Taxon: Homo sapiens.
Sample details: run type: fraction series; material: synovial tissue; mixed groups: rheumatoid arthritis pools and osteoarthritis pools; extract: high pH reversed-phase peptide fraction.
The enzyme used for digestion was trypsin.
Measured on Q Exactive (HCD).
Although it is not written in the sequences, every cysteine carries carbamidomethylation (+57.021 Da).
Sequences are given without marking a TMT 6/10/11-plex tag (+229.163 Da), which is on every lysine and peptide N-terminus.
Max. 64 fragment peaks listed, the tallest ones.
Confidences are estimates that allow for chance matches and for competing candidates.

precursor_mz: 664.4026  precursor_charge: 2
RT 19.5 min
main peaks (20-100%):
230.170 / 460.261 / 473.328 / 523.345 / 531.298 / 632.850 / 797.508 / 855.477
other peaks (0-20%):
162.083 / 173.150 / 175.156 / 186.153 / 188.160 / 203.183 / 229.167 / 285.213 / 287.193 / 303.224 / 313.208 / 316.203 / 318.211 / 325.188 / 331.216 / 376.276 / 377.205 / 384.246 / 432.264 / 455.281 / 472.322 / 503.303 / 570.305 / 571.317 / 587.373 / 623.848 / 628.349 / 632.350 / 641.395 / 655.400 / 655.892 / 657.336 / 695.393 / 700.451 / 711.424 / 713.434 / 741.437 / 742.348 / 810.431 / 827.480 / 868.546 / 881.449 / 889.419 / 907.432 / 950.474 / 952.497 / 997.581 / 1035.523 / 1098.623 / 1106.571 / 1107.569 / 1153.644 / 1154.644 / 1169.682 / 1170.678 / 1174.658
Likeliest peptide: TEAPLNPK (high)
Mods: only the fixed ones; Elemental formula: C54[13C]8H104N12[15N]2O17; Monoisotopic mass: 1326.7913 Da; Precursor mass error: -0.5 ppm; Matched intensity: 50%; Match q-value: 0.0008; Measured neutral mass: 1326.791 Da; Order taken from the database: none
Fragment ions: 230.170 -> tag ion, 303.224 -> a1, 325.188 -> PLN internal, 331.216 -> b1, 376.276 -> y1, 432.264 -> a2, 460.261 -> b2, 473.328 -> y2, 503.303 -> a3, 531.298 -> b3, 587.373 -> y3, 628.349 -> b4, 655.400 -> precursor-H2O++, 655.892 -> precursor-NH3++, 700.451 -> y4, 741.437 -> b5, 797.508 -> y5, 827.480 -> a6, 855.477 -> b6, 868.546 -> y6, 997.581 -> y7